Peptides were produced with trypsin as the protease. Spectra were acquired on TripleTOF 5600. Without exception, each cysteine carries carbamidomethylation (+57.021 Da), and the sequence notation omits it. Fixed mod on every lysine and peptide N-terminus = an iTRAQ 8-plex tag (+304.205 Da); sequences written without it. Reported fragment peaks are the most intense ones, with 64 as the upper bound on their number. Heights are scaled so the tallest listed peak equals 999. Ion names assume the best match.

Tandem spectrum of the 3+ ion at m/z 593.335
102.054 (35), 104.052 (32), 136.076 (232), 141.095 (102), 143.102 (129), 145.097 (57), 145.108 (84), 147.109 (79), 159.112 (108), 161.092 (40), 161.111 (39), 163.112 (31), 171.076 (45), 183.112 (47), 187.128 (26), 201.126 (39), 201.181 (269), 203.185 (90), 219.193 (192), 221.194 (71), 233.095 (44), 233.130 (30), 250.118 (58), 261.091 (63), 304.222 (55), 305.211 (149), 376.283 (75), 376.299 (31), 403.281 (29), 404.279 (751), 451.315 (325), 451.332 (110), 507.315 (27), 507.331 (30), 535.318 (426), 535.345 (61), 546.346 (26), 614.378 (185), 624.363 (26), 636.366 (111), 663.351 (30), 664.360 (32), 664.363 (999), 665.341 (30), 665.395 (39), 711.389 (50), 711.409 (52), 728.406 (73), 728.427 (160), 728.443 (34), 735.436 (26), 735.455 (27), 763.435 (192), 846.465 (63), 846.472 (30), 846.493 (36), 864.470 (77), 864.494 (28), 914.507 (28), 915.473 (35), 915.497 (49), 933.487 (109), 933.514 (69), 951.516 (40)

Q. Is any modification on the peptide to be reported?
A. No, none to report.

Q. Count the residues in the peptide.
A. 10 residues.

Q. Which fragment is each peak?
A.
451.315,y1
614.378,y2
728.427,y3
914.507,y5
404.279,b1
535.318,b2
664.363,b3
763.435,b4
864.470,b5
951.516,b6
711.389,y3-NH3
846.472,b5-H2O
933.514,b6-H2O
376.283,a1
507.331,a2
636.366,a3
735.436,a4
233.095,int(ME-CO)
261.091,int(ME)
102.054,E immonium
104.052,M immonium
136.076,Y immonium
305.211,cleaved tag

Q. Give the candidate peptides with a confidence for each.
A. VMEVTSVNYK (prob. 99%)

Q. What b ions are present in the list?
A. b1, b2, b3, b4, b5 and b6.